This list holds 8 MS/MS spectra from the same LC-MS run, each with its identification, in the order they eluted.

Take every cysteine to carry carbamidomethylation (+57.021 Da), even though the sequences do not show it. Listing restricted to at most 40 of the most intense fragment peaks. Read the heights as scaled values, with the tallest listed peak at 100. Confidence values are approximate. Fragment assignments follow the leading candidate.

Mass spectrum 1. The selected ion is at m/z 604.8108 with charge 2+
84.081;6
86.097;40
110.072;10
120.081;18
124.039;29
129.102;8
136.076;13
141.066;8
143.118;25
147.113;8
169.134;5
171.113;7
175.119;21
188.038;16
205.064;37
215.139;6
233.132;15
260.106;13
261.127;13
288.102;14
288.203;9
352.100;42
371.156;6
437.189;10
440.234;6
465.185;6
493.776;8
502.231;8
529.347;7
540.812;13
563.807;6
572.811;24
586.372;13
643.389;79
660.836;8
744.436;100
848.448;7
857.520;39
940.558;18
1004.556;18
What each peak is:
m/z 175.119: y_1
m/z 288.203: y_2
m/z 529.347: y_5
m/z 586.372: y_6
m/z 643.389: y_7
m/z 744.436: y_8
m/z 857.520: y_9
m/z 1004.556: y_10
m/z 205.064: b_2
m/z 352.100: b_3
m/z 465.185: b_4
m/z 940.558: y_10-CH4SO
m/z 493.776: y_10-H2O++
m/z 141.066: b_2-CH4SO
m/z 288.102: b_3-CH4SO
m/z 502.231: b_5-CH4SO
m/z 437.189: a_4
m/z 572.811: p-CH4SO++
m/z 215.139: LT internal
m/z 233.132: M[+15.9949]L-CO internal
m/z 261.127: M[+15.9949]L internal
m/z 86.097: Imm-L/I
Suggested sequence: GM[+15.9949]M[+15.9949]LTGGGALLR
Reliability: 0.99
Monoisotopic mass: 1207.6053 Da; Precursor error: +1.4 ppm

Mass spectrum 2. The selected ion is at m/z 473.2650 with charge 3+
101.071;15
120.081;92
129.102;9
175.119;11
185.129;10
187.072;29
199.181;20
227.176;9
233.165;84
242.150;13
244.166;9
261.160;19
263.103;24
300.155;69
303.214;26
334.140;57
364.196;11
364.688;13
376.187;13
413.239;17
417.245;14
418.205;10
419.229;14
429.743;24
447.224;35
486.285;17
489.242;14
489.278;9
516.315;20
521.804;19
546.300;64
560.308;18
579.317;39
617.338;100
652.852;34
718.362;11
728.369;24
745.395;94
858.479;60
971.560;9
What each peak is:
m/z 303.214: y_2
m/z 489.278: y_4
m/z 546.300: y_5
m/z 617.338: y_6
m/z 745.395: y_7
m/z 858.479: y_8
m/z 429.743: y_8++
m/z 971.560: y_9
m/z 486.285: y_9++
m/z 521.804: y_10++
m/z 579.317: y_11++
m/z 652.852: y_12++
m/z 261.160: b_2
m/z 376.187: b_3
m/z 447.224: b_4
m/z 560.308: b_5
m/z 129.102: y_1-H2O
m/z 728.369: y_7-NH3
m/z 364.196: y_7-H2O++
m/z 364.688: y_7-NH3++
m/z 233.165: a_2
m/z 419.229: a_4
m/z 185.129: AL internal
m/z 187.072: DA internal
m/z 199.181: LL-CO internal
m/z 227.176: LL internal
m/z 242.150: LQ internal
m/z 263.103: FD internal
m/z 300.155: DAL internal
m/z 334.140: FDA internal
m/z 413.239: DALL internal
m/z 101.071: Imm-Q
m/z 120.081: Imm-F
Suggested sequence: IFDALLQAGADRK
Reliability: 0.99
Monoisotopic mass: 1416.7725 Da; Precursor error: +0.5 ppm

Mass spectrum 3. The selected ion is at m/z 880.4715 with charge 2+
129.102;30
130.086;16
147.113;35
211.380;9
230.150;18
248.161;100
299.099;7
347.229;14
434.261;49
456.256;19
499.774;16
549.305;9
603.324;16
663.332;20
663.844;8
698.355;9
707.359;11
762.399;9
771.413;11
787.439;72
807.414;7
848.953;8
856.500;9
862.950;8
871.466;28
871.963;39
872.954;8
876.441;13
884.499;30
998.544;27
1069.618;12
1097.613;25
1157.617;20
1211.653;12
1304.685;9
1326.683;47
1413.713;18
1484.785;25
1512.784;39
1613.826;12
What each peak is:
m/z 147.113: y_1
m/z 248.161: y_2
m/z 347.229: y_3
m/z 434.261: y_4
m/z 663.332: y_6
m/z 762.399: y_7
m/z 876.441: y_8
m/z 1157.617: y_11
m/z 1304.685: y_12
m/z 787.439: y_14++
m/z 456.256: b_4
m/z 603.324: b_5
m/z 771.413: b_7
m/z 884.499: b_8
m/z 998.544: b_9
m/z 499.774: b_9++
m/z 1097.613: b_10
m/z 549.305: b_10++
m/z 1211.653: b_11
m/z 1326.683: b_12
m/z 663.844: b_12++
m/z 1413.713: b_13
m/z 707.359: b_13++
m/z 1512.784: b_14
m/z 1613.826: b_15
m/z 807.414: b_15++
m/z 129.102: y_1-H2O
m/z 130.086: y_1-NH3
m/z 230.150: y_2-H2O
m/z 698.355: b_13-H2O++
m/z 856.500: a_8
m/z 1069.618: a_10
m/z 1484.785: a_14
m/z 871.466: p-H2O++
m/z 871.963: p-NH3++
Suggested sequence: GELRFPAINVNDSVTK
Reliability: 0.99
Monoisotopic mass: 1758.9264 Da; Precursor error: +1.1 ppm

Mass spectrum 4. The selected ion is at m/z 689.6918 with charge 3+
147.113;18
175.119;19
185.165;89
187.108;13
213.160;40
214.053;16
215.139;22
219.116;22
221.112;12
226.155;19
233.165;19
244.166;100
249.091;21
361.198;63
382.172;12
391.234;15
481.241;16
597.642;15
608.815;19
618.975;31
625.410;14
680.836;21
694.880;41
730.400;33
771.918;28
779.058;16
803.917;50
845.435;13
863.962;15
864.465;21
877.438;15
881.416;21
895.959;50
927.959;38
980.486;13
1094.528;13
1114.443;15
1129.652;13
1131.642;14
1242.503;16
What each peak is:
m/z 147.113: y_1
m/z 244.166: y_2
m/z 391.234: y_3
m/z 694.880: y_13++
m/z 730.400: y_14++
m/z 803.917: y_15++
m/z 877.438: y_16++
m/z 927.959: y_17++
m/z 618.975: y_17+++
m/z 213.160: b_2
m/z 226.155: y_2-H2O
m/z 771.918: y_15-CH4SO++
m/z 845.435: y_16-CH4SO++
m/z 895.959: y_17-CH4SO++
m/z 185.165: a_2
m/z 249.091: TM[+15.9949] internal
Suggested sequence: IVTM[+15.9949]M[+15.9949]AGADSIRDVIAFPK
Reliability: 0.90
Monoisotopic mass: 2066.0540 Da; Precursor error: -0.2 ppm

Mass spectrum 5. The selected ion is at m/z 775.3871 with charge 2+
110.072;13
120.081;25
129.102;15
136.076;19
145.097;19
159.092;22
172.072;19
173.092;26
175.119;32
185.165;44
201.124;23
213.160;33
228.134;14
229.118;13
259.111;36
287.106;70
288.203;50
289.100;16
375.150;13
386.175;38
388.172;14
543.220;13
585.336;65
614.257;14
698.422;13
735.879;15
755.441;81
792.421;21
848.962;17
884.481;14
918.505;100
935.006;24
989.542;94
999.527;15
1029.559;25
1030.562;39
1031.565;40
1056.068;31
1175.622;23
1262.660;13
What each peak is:
m/z 175.119: y_1
m/z 585.336: y_5
m/z 698.422: y_6
m/z 755.441: y_7
m/z 918.505: y_8
m/z 989.542: y_9
m/z 1175.622: y_10
m/z 1262.660: y_11
m/z 173.092: b_2
m/z 375.150: b_4
m/z 543.220: b_5-H2O
m/z 614.257: b_6-H2O
m/z 145.097: a_2
m/z 136.076: Imm-Y
m/z 159.092: Imm-W
Suggested sequence: TADSWAYGLPELAR
Reliability: 0.99
Monoisotopic mass: 1548.7573 Da; Precursor error: +1.5 ppm

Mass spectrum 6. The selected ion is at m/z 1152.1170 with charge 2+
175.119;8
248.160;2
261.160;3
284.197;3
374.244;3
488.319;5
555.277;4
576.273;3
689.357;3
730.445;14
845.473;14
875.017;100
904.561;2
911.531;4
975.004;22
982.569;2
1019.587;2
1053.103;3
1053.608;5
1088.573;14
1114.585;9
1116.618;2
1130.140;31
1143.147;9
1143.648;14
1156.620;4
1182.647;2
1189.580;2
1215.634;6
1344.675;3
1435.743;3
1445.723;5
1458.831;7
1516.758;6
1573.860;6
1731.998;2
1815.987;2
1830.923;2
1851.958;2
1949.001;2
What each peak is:
m/z 248.160: y_2
m/z 1116.618: y_11
m/z 1435.743: y_14
m/z 1851.958: y_18
m/z 1949.001: y_19
m/z 975.004: y_19++
m/z 284.197: b_3
Suggested sequence: LIGAPPGYVGFDQGGLLTEAVTK
Reliability: 0.90
Monoisotopic mass: 2302.2209 Da; Precursor error: -0.6 ppm
Likely co-fragmented peptide: FLIVSNLATETPQSIITGNER, charge 2, m/z 1152.12; its peaks: y_1 175.119, b_2 261.160, b_3 374.244, y_5 576.273, y_6 689.357, y_10 1114.585, y_11 1215.634, y_12 1344.675, y_13 1445.723, y_14 1516.758, y_17 1830.923

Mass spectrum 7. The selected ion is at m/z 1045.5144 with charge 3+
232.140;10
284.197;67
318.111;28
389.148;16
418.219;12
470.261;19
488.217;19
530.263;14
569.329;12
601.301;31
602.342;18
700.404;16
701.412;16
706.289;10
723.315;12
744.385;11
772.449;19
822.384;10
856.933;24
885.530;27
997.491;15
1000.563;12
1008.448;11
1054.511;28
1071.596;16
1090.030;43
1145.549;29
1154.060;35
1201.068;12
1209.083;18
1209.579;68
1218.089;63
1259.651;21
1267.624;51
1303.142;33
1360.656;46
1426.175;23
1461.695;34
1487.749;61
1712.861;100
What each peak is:
m/z 232.140: y_2
m/z 418.219: y_3
m/z 602.342: y_5
m/z 701.412: y_6
m/z 772.449: y_7
m/z 885.530: y_8
m/z 1000.563: y_9
m/z 1071.596: y_10
m/z 1259.651: y_12
m/z 1487.749: y_14
m/z 744.385: y_14++
m/z 1712.861: y_17
m/z 856.933: y_17++
m/z 997.491: y_20++
m/z 1054.511: y_21++
m/z 1090.030: y_22++
m/z 1154.060: y_23++
m/z 1218.089: y_24++
m/z 1267.624: y_25++
m/z 1303.142: y_26++
m/z 1360.656: y_27++
m/z 1426.175: y_28++
m/z 1461.695: y_29++
m/z 284.197: b_3
m/z 530.263: b_5
m/z 601.301: b_6
m/z 1145.549: y_23-NH3++
m/z 1209.083: y_24-H2O++
m/z 1209.579: y_24-NH3++
m/z 318.111: AMD internal
m/z 389.148: AMDA internal
Suggested sequence: VLAMDAVQQANSGHPGAPMGMADIAVALWGR
Reliability: 0.99
Monoisotopic mass: 3133.5260 Da; Precursor error: -1.5 ppm

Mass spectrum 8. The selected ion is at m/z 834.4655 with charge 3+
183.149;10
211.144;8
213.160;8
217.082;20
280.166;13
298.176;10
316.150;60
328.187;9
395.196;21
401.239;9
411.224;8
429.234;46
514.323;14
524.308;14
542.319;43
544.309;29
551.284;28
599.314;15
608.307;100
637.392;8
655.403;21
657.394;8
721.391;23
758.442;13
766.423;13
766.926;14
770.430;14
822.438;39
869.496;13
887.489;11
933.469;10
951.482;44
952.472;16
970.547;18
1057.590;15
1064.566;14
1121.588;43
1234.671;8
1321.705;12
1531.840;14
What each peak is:
m/z 395.196: y_3
m/z 551.284: y_5
m/z 608.307: y_6
m/z 721.391: y_7
m/z 822.438: y_8
m/z 951.482: y_9
m/z 1064.566: y_10
m/z 1121.588: y_11
m/z 1234.671: y_12
m/z 1321.705: y_13
m/z 1531.840: y_15
m/z 766.423: y_15++
m/z 217.082: b_2
m/z 316.150: b_3
m/z 429.234: b_4
m/z 542.319: b_5
m/z 655.403: b_6
m/z 770.430: b_7
m/z 869.496: b_8
m/z 970.547: b_9
m/z 544.309: y_6-CH4SO
m/z 657.394: y_7-CH4SO
m/z 758.442: y_8-CH4SO
m/z 887.489: y_9-CH4SO
m/z 933.469: y_9-H2O
m/z 1057.590: y_11-CH4SO
m/z 411.224: b_4-H2O
m/z 524.308: b_5-H2O
m/z 637.392: b_6-H2O
m/z 401.239: a_4
m/z 514.323: a_5
m/z 183.149: PL-CO internal
m/z 211.144: PL internal
m/z 213.160: VL internal
m/z 280.166: VTP-H2O internal
m/z 298.176: VTP internal
m/z 328.187: DVL internal
m/z 766.926: y_15++ M+1
Suggested sequence: TDVLLLDVTPLSLGIETLGGVM[+15.9949]TK
Reliability: 0.99
Monoisotopic mass: 2500.3710 Da; Precursor error: +1.5 ppm

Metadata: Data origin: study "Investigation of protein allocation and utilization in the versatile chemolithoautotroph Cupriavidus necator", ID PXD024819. Taxon: Cupriavidus necator H16. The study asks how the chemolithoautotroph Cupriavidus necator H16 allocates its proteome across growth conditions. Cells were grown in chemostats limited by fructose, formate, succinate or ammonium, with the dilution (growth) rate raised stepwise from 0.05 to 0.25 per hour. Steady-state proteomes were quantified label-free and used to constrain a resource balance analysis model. Sample conditions: strain: H16 (DSM 428); genome: GCA_000009285.2; material: whole cells; setting: chemostat steady state; medium: minimal medium, ammonium limitation (fructose carbon source); dilution rate: 0.20 per hour. Digestion enzyme: trypsin. Instrument: Q Exactive HF; fragmentation: HCD.